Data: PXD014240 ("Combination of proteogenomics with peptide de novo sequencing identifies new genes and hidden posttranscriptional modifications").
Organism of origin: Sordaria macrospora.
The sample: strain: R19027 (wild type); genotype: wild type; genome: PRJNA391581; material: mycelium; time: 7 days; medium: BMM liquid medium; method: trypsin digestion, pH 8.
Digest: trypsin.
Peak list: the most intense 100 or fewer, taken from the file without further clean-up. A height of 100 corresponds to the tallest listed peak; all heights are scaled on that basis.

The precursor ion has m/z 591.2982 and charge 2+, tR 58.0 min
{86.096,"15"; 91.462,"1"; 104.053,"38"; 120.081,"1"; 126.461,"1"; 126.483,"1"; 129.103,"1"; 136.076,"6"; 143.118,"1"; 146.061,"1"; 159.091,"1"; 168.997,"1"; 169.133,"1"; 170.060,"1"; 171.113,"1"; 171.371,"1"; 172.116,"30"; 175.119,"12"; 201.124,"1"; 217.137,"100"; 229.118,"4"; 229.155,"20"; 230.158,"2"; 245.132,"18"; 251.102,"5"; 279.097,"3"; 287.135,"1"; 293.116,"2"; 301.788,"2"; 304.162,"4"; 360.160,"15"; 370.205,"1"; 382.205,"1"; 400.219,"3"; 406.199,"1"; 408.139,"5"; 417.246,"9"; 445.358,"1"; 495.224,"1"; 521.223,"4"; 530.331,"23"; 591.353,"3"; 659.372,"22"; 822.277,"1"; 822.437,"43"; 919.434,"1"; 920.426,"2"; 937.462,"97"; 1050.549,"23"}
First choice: MLDYELLER [99%]
Modified residues: none
Elemental formula: C52H84N12O17S
Monoisotopic mass: 1180.5798 Da
Precursor error: +1.7 ppm
Share of listed intensity explained: 85%
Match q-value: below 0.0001
Order not fixed by the main ion series: none
Peaks accounted for: 217.14 a2; 937.46 y7; 822.44 y6; 104.05 immonium M; 530.33 y4; 1050.55 y8; 659.37 y5; 245.13 b2; 360.16 b3; 86.10 immonium L/I; 175.12 y1; 417.25 y3; 136.08 immonium Y; 408.14 internal-DYE; 251.10 internal-DY-CO; 304.16 y2; 521.22 internal-LDYE; 229.12 internal-LD; 279.10 internal-DY; 400.22 y3-NH3; 293.12 internal-YE; 201.12 internal-LD-CO; 287.14 y2-NH3; 406.20 internal-YEL